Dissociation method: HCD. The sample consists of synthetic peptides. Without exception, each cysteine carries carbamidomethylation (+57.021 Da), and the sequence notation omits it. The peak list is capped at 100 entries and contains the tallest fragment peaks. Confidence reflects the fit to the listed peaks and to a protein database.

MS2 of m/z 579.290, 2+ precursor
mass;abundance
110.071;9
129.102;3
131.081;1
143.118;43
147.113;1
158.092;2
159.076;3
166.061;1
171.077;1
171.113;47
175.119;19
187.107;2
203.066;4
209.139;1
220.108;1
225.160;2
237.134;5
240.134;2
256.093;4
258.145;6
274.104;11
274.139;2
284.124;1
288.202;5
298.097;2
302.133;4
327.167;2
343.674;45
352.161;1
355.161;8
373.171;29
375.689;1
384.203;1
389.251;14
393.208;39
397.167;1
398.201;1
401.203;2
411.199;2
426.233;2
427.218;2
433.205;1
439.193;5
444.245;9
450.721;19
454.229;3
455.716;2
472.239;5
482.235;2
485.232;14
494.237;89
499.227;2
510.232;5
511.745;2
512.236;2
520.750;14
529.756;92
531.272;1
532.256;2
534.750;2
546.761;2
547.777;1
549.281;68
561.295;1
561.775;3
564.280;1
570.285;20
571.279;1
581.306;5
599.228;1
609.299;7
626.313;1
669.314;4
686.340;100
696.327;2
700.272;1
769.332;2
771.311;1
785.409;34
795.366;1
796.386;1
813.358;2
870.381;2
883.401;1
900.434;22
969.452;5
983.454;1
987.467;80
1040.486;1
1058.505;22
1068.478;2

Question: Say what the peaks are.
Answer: y1+ +R 175.119 | y2+ +L 288.202 | y3+ +T 389.251 | y4+ +C 549.281 | y5+ +H 686.340 | y5++ 343.674 | y6+ +V 785.409 | y6++ 393.208 | y7+ +D 900.434 | y7++ 450.721 | y8+ +S 987.467 | y8++ 494.237 | y9+ +A 1058.505 | y9++ 529.756 | b2+ +VA 171.113 | b3+ +S 258.145 | b4+ +D 373.171 | b5+ +V 472.239 | b6+ +H 609.299 | b7+ +C 769.332 | b8+ +T 870.381 | b9+ +L 983.454 | y1-NH3+ 158.092 | y4-H2O+ 531.272 | y4-NH3+ 532.256 | y5-NH3+ 669.314 | y6-H2O++ 384.203 | y7-NH3+ 883.401 | y8-H2O+ 969.452 | y8-H2O++ 485.232 | y9-H2O+ 1040.486 | y9-H2O++ 520.750 | b3-H2O+ 240.134 | b4-H2O+ 355.161 | b5-H2O+ 454.229 | a2+ 143.118 | a5+ 444.245 | a6+ 581.306 | parent-H2O++ 570.285 | int AS-CO 131.081 | int AS 159.076 | int SD 203.066 | int VH-CO 209.139 | int VH 237.134 | int ASD-H2O 256.093 | int ASD 274.104 | int SDV-H2O 284.124 | int HC 298.097 | int SDV 302.133 | int DVH 352.161 | int VHC 397.167 | int SDVH 439.193 | imm(H) 110.071

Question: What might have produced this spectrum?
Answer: VASDVHCTLR, 99%